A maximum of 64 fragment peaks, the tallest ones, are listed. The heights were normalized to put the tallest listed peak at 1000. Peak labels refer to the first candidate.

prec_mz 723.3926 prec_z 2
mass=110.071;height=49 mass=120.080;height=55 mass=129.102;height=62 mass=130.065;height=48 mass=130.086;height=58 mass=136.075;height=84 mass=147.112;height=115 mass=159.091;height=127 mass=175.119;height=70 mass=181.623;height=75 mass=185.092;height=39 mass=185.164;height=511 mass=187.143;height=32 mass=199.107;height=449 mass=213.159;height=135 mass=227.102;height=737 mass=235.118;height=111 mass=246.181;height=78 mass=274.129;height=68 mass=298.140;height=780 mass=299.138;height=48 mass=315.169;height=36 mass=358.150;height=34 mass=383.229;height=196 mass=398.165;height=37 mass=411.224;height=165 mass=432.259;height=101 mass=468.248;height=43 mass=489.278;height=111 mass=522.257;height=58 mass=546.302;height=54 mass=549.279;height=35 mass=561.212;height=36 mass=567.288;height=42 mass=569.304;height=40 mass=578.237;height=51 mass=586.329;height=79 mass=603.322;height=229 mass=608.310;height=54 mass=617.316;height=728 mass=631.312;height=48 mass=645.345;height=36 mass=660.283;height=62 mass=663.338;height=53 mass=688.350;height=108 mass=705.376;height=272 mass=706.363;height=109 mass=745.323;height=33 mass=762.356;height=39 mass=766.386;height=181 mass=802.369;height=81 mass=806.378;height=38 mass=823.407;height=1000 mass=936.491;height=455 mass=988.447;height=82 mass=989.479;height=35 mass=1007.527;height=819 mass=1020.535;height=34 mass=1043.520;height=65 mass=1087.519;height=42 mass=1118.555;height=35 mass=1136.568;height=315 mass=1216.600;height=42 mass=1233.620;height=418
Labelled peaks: y(1) = 147.11; y(2) = 246.18; y(3) = 432.26; y(4) = 546.30; y(5) = 603.32; y(6) = 766.39; y(7) = 823.41; y(8) = 936.49; y(9) = 1007.53; y(10) = 1136.57; y(11) = 1233.62; y(11)++ = 617.32; b(2) = 213.16; y(1)-H2O = 129.10; y(1)-NH3 = 130.09; y(7)-NH3 = 806.38; y(10)-H2O = 1118.56; y(11)-NH3 = 1216.60; y(11)-H2O++ = 608.31; a(2) = 185.16; internal PE-CO = 199.11; internal PE = 227.10; internal PEA = 298.14; internal GNW = 358.15; internal PEAL = 411.22; imm. Y = 136.08; imm. W = 159.09
Interpretation: LVPEALGYGNWVK (very strong)
Modified residues: none
Precursor mass error: -0.6 ppm
Intensity explained: 76%
Species: Arabidopsis thaliana
Cleavage: one end was not made by the enzyme
Order not shown by the fragments: L1-V2

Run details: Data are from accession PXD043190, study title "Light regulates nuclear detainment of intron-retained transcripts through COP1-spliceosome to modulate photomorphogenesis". The material is from Arabidopsis thaliana. The sample was digested using trypsin. How were the spectra acquired? On Orbitrap Fusion, using HCD.